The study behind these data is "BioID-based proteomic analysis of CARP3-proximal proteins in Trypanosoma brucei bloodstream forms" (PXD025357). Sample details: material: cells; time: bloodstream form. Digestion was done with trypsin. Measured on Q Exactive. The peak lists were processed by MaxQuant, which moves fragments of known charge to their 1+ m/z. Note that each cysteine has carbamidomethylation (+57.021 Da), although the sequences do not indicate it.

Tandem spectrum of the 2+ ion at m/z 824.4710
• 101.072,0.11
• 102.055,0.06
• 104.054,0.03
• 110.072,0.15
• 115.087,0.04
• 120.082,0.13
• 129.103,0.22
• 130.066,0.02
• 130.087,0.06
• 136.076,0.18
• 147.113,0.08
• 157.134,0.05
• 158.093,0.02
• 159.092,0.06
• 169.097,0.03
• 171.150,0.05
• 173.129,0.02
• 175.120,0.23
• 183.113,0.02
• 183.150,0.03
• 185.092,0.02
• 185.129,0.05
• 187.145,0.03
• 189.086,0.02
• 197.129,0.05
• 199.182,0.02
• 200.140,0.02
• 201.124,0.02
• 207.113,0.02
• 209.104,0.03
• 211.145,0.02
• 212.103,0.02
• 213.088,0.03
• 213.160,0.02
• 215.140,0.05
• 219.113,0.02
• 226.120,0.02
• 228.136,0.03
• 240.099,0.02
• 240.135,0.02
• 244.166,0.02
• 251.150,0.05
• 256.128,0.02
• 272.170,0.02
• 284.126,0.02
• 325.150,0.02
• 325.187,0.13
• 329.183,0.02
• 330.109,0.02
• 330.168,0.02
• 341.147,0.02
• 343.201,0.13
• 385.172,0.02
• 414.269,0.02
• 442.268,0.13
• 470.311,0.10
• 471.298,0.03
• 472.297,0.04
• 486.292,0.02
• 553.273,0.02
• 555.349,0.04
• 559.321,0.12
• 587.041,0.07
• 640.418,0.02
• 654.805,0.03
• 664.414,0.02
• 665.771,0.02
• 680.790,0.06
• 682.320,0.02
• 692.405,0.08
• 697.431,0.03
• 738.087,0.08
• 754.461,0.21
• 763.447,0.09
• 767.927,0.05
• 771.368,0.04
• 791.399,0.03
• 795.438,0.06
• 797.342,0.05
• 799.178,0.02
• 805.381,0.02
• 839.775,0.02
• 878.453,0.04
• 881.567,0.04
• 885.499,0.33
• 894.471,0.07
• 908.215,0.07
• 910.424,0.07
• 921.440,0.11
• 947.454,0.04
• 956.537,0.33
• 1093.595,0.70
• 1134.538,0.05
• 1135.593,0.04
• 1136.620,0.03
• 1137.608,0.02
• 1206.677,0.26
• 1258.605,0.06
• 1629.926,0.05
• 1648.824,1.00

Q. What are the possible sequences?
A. LTQVLHAMGGGIPVVR
Chance of being right: 99%
Other possibilities: nothing close

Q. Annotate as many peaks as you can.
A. Imm-Q at 101.072, Imm-M at 104.054, Imm-H at 110.072, y1-17 at 158.093, y1 at 175.120, int. IP-28 at 183.150, a2 at 187.145, b2-18 at 197.129, int. QV-28 at 200.140, int. HA at 209.104, int. IP at 211.145, int. VL at 213.160, b2 at 215.140, int. QV at 228.136, int. LH at 251.150, b3-18 at 325.187, int. TQV at 329.183, b3 at 343.201, a4 at 414.269, b4 at 442.268, y4 at 470.311, b5 at 555.349, y6 at 640.418, a6 at 664.414, b6 at 692.405, y7 at 697.431, y8 at 754.461, b7 at 763.447, y15^2 at 767.927, y9 at 885.499, b8 at 894.471, y10 at 956.537, y11 at 1093.595, y12 at 1206.677

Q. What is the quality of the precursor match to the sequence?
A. Taking 824.4718 as the calculated m/z, the error equals -1.0 ppm.

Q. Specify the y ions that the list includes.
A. y1, y4, y6, y7, y8, y9, y10, y11, y12 and y15.

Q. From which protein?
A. Syntaxin binding protein 1, putative (Tb09.160.0780, Q38FW1), residues 184 to 199.